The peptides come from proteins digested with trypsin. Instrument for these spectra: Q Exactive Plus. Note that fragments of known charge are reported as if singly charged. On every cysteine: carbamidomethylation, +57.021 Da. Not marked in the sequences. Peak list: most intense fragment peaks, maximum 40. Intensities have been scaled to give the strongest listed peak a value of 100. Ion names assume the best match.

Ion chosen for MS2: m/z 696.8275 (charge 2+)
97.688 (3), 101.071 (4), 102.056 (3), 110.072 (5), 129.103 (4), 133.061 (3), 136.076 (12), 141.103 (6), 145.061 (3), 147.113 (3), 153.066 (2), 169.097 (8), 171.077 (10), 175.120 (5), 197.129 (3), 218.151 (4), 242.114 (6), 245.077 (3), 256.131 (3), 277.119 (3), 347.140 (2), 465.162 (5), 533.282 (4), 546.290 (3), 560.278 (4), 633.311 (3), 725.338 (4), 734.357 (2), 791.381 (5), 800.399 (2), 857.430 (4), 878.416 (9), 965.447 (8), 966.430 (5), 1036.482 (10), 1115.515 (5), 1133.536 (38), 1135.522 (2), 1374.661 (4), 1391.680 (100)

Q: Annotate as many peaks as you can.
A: 133.061 is y1, 533.282 is y4, 734.357 is y6, 791.381 is y7, 878.416 is y8, 965.447 is y9, 1036.482 is y10, 1133.536 is y11, 1115.515 is y11-H2O, 171.077 is b2-H2O, 242.114 is b3-H2O, 256.131 is PAS internal

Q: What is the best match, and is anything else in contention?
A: STAPASSGSNPFRN [very high]

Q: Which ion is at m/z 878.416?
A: That's y8 at m/z 878.416, in other words the last 8 residues (SGSNPFRN), charge 1+.

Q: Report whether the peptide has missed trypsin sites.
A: 1, on the C-terminal side of R13.

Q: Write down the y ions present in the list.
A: y1, y4, y6, y7, y8, y9, y10 and y11.